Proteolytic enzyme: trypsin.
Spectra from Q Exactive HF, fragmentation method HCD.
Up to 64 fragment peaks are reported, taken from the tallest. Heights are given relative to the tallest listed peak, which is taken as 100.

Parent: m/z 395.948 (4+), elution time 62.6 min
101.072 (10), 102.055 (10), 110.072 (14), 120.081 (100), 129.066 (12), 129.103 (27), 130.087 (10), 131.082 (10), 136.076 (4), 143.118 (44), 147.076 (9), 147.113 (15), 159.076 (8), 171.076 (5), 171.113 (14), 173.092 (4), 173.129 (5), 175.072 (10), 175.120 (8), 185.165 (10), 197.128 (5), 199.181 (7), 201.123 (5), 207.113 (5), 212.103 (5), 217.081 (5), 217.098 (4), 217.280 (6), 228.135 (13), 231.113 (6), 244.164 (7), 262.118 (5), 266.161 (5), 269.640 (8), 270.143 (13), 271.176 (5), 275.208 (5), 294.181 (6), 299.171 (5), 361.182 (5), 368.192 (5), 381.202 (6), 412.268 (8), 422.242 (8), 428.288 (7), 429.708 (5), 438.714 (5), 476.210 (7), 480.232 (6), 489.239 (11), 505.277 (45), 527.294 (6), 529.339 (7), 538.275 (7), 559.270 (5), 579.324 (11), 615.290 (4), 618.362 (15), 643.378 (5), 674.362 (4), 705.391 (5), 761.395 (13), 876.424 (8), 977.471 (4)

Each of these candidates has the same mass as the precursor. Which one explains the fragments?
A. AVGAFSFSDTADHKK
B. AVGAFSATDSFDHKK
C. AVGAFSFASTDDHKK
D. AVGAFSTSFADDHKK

B (AVGAFSATDSFDHKK). Matched b and y fragment ions: 7 for A, 14 for B, 7 for C and 7 for D.

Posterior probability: 99%
Peak identities:
101.07  int GA-CO
110.07  imm. H
120.08  imm. F
129.07  int GA
129.10  y1-H2O
130.09  y1-NH3
131.08  int SA-CO
143.12  a2
147.11  y1
159.08  int SA
171.11  b2
173.09  int AT
217.08  int TD
228.14  b3
266.16  int HK
271.18  a4
275.21  y2
299.17  b4
381.20  y6^2+
412.27  y3
429.71  y7-H2O^2+
438.71  y7^2+
480.23  y8-H2O^2+
489.24  y8^2+
527.29  y4
559.27  y10-H2O^2+
674.36  y5
761.40  y6
876.42  y7
977.47  y8